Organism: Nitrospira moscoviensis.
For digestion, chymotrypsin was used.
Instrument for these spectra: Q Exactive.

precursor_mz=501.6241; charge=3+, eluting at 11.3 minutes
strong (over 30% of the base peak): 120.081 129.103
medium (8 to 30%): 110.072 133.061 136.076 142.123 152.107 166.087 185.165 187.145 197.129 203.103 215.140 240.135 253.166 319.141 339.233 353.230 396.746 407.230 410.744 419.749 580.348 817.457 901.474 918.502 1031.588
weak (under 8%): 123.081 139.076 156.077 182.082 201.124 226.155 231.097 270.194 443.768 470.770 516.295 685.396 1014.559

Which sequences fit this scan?
LTEKITGLREKTN
Match probability: 99%

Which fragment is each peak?
133.061,y1
187.145,a2
197.129,b2-H2O
215.140,b2
516.295,y9^2
580.348,y10^2
817.457,y7
901.474,y8-NH3
918.502,y8
1014.559,y9-NH3
1031.588,y9

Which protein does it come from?
Large ribosomal subunit protein uL23 (rplW, A0A0K2G9I7), residues 14 to 26.